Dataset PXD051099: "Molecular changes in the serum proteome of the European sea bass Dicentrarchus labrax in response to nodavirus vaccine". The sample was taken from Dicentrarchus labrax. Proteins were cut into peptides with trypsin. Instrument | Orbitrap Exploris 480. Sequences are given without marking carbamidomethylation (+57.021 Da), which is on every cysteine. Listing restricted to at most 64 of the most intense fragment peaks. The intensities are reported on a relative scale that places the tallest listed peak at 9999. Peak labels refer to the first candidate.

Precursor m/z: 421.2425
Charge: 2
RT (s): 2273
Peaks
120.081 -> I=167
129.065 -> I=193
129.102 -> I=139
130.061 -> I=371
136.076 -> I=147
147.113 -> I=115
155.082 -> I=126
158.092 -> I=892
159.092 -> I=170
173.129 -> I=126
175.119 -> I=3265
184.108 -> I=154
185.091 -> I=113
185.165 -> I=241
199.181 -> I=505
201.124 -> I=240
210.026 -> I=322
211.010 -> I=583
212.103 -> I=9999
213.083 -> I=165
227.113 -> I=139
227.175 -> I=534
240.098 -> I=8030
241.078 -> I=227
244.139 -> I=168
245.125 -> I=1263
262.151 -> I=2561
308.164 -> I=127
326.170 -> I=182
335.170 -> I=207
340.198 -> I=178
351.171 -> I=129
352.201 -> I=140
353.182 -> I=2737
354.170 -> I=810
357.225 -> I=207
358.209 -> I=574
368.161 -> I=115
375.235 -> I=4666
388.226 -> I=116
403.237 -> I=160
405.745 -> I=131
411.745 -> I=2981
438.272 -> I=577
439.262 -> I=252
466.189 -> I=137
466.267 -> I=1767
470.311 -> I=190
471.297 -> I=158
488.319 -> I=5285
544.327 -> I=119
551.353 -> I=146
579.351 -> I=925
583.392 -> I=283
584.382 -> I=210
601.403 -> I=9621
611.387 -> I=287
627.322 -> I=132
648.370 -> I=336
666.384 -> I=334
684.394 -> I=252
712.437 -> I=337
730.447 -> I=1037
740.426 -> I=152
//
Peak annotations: 175.12 is y1 +R, 262.15 is y2 +S, 375.24 is y3 +L, 488.32 is y4 +L, 601.40 is y5 +L, 730.45 is y6 +E, 354.17 is b3 +(-17.03)-QEL, 158.09 is y1-NH3, 244.14 is y2-H2O, 245.13 is y2-NH3, 357.23 is y3-H2O, 358.21 is y3-NH3, 470.31 is y4-H2O, 471.30 is y4-NH3, 583.39 is y5-H2O, 584.38 is y5-NH3, 712.44 is y6-H2O, 326.17 is a3, 173.13 is int. LS-CO, 199.18 is int. LL-CO, 201.12 is int. LS, 227.18 is int. LL
Best candidate: (-17.03)-QELLLSR
Conf.: very high
Other candidates: nothing close
Elemental formula: C37H64N10O12
Calculated monoisotopic mass: 840.4705 Da
Intensity explained: 49%
Bond coverage: 6 of 6
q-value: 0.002
Order taken from the database: none